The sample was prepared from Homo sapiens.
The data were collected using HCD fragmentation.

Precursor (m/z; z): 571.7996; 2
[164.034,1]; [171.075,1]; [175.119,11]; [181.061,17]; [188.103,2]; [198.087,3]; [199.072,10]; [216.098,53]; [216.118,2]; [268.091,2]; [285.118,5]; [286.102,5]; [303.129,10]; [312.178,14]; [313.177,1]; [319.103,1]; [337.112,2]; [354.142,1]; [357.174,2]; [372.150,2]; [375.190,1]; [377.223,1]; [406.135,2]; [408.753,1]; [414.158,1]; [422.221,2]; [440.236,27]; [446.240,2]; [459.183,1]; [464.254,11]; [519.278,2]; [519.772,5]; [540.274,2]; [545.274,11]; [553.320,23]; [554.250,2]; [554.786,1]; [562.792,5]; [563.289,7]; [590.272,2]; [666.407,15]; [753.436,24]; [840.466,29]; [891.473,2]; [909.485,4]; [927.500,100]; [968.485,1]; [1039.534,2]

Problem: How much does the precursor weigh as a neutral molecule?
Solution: Applying (m/z − 1.00728) × 2 yields 1141.585 Da.

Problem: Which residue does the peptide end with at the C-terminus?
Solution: R, arginine.

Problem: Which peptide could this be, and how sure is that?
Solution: SQSSSLIQHR, 99%

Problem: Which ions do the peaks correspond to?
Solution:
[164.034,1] [?]; [171.075,1] [?]; [175.119,11] [y1]; [181.061,17] [?]; [188.103,2] [a2]; [198.087,3] [b2-H2O]; [199.072,10] [b2-NH3]; [216.098,53] [b2]; [216.118,2] [?]; [268.091,2] [?]; [285.118,5] [b3-H2O]; [286.102,5] [b3-NH3]; [303.129,10] [b3]; [312.178,14] [y2]; [313.177,1] [?]; [319.103,1] [?]; [337.112,2] [?]; [354.142,1] [?]; [357.174,2] [?]; [372.150,2] [b4-H2O]; [375.190,1] [int. SSSL]; [377.223,1] [y6 2+]; [406.135,2] [?]; [408.753,1] [?]; [414.158,1] [?]; [422.221,2] [?]; [440.236,27] [y3]; [446.240,2] [?]; [459.183,1] [b5-H2O]; [464.254,11] [y8 2+]; [519.278,2] [y9-H2O 2+]; [519.772,5] [y9-NH3 2+]; [540.274,2] [?]; [545.274,11] [?]; [553.320,23] [y4]; [554.250,2] [?]; [554.786,1] [?]; [562.792,5] [precursor-H2O 2+]; [563.289,7] [precursor-NH3 2+]; [590.272,2] [b6]; [666.407,15] [y5]; [753.436,24] [y6]; [840.466,29] [y7]; [891.473,2] [?]; [909.485,4] [y8-H2O]; [927.500,100] [y8]; [968.485,1] [b9]; [1039.534,2] [?]